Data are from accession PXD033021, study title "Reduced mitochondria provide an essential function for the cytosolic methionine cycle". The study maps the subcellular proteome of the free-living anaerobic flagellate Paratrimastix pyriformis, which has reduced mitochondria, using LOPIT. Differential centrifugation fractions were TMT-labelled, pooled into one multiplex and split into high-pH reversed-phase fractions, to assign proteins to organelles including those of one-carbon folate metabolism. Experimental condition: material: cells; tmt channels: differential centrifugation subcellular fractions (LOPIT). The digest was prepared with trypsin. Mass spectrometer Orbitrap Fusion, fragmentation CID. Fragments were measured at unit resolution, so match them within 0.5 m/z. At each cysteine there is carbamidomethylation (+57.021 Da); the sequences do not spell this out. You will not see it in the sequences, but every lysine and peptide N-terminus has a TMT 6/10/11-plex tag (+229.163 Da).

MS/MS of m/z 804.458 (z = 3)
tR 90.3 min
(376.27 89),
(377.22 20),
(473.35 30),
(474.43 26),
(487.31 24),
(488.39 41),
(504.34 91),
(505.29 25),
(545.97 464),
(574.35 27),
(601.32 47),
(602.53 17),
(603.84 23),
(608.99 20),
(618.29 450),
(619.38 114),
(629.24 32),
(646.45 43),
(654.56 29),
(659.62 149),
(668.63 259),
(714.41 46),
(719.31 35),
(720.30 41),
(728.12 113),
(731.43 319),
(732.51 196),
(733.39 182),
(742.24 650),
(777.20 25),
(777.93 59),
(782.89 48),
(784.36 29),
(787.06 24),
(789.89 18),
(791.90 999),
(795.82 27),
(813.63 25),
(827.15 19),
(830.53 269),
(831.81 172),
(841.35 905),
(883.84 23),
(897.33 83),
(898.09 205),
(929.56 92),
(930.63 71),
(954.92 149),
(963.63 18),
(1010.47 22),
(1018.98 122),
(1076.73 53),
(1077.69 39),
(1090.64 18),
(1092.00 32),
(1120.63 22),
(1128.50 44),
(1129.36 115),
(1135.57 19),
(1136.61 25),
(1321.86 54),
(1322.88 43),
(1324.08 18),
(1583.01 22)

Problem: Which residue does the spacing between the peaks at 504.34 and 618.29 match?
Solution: Subtraction gives 113.95, which matches the residue mass of asparagine (N) (114.04).

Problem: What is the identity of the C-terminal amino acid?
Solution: Lysine, symbol K.

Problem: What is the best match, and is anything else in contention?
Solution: KVCEDGSTFVVINQK
Confidence in the match: confident
Alternatives: n/a

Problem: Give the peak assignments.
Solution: 376.27: y1; 504.34: y2; 618.29: y3; 731.43: y4; 830.53: y5; 929.56: y6; 1076.73: y7; 1321.86: y10; 488.39: b4^2; 1090.64: b5; 545.97: b5^2; 574.35: b6^2; 668.63: b8^2; 742.24: b9^2; 791.90: b10^2; 841.35: b11^2; 897.33: b12^2; 954.92: b13^2; 1018.98: b14^2; 487.31: y2-NH3; 601.32: y3-NH3; 714.41: y4-NH3; 608.99: b7-H2O^2; 659.62: b8-H2O^2; 831.81: b11-H2O^2; 377.22: y1 M+1; 505.29: y2 M+1; 619.38: y3 M+1; 732.51: y4 M+1; 1077.69: y7 M+1; 1322.88: y10 M+1

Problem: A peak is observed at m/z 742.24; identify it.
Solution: mz=742.24; ion=b9^2; description=the first 9 residues (KVCEDGSTF), charge 2+

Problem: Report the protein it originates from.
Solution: T-complex protein 1 subunit zeta 2 (PAPYR_10494, A0ABQ8U8P9), residues 268 to 282.

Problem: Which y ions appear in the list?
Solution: y1, y2, y3, y4, y5, y6, y7 and y10.

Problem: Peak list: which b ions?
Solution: b4, b5, b6, b8, b9, b10, b11, b12, b13 and b14.